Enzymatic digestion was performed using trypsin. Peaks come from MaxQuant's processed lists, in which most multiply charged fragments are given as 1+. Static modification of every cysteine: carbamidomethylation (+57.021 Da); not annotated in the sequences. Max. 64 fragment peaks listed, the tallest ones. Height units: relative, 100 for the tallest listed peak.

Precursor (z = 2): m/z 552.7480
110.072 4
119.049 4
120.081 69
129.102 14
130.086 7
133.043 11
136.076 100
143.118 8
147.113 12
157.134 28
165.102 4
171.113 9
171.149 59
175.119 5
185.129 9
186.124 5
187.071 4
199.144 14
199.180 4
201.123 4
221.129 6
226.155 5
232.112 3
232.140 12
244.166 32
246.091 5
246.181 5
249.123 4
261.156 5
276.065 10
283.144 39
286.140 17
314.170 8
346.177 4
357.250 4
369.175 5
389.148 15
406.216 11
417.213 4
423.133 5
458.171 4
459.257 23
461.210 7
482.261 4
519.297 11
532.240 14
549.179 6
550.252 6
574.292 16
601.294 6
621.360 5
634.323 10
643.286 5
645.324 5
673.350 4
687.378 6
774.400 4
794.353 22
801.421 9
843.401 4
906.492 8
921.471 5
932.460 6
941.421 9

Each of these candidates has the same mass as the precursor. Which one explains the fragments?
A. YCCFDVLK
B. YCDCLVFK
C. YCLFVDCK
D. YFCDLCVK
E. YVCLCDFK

Candidate D, YFCDLCVK.

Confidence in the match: 99%
Peak annotations: 147.113 y1 +K | 246.181 y2 +V | 406.216 y3 +C | 519.297 y4 +L | 634.323 y5 +D | 794.353 y6 +C | 941.421 y7 +F | 129.102 y1-H2O | 130.086 y1-NH3 | 283.144 a2 | 389.148 int. CDL | 423.133 int. FCD | 549.179 int. CDLC | 120.081 imm F | 133.043 imm C(cam) | 136.076 imm Y